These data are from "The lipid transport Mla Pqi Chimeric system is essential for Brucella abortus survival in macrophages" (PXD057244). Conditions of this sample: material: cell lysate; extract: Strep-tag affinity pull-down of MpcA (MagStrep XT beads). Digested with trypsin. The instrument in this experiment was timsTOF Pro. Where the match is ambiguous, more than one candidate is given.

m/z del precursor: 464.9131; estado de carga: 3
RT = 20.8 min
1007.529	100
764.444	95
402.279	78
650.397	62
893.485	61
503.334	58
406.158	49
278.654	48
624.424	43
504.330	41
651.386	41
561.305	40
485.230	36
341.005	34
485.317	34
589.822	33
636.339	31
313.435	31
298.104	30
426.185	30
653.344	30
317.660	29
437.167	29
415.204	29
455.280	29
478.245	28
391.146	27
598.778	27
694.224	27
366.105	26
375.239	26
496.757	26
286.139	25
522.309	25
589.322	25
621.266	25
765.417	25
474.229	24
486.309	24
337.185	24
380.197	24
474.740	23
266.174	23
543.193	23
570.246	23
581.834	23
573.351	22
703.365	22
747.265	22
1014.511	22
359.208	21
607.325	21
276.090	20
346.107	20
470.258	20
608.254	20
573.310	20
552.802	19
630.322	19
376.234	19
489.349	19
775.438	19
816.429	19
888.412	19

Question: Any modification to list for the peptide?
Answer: The answer is no.

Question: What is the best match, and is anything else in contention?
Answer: SGAGLNENFTVRK
ID confidence: high

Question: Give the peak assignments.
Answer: y8 at 1007.529, y6 at 764.444, y3 at 402.279, y5 at 650.397, y7 at 893.485, y4 at 503.334, y4-H2O at 485.317, y10^2 M+1 at 589.822, y12^2 at 653.344, y10^2 at 589.322, y4-NH3 at 486.309